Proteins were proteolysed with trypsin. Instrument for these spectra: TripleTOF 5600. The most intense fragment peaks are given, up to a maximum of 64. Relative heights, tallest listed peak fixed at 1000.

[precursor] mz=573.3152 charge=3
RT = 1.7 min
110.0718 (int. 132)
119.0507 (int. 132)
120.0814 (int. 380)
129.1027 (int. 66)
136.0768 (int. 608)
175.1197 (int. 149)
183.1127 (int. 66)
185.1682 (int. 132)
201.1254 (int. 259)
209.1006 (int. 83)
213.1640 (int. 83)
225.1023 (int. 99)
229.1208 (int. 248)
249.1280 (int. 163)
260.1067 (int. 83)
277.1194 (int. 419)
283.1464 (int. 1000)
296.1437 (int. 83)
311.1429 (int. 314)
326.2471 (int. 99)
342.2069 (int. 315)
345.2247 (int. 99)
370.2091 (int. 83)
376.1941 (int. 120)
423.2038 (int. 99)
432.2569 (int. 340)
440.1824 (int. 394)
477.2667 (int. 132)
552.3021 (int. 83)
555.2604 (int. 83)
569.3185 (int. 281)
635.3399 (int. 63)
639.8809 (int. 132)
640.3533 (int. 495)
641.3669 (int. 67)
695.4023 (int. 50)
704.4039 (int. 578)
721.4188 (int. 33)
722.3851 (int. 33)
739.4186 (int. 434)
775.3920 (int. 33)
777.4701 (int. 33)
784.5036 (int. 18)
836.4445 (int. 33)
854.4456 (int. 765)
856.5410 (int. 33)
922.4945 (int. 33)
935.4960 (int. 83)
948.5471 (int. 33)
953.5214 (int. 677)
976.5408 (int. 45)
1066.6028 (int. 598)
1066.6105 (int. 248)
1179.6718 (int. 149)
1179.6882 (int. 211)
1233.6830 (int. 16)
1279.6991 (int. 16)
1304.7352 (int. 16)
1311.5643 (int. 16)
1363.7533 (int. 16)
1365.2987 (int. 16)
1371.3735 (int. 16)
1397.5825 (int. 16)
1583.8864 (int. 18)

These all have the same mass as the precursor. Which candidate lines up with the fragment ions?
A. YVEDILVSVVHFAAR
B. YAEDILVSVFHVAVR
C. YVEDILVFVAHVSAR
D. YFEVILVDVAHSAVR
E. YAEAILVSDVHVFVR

Option: D; peptide: YFEVILVDVAHSAVR.

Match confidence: 99%
Marked peaks:
* 283.1464 = a2
* 854.4456 = y8
* 953.5214 = y9
* 136.0768 = immonium Y
* 1066.6028 = y10
* 704.4039 = y13^2+
* 640.3533 = y6
* 739.4186 = y7
* 277.1194 = internal-FE
* 440.1824 = b3
* 120.0814 = immonium F
* 432.2569 = y4
* 311.1429 = b2
* 569.3185 = y5
* 201.1254 = internal-EV-28
* 229.1208 = internal-EV
* 1179.6882 = y11
* 175.1197 = y1
* 477.2667 = y9^2+
* 639.8809 = y12^2+
* 110.0718 = immonium H
* 326.2471 = internal-VIL
* 345.2247 = y3
* 935.4960 = y9-18
* 695.4023 = y13-18^2+
* 721.4188 = y7-18
* 836.4445 = y8-18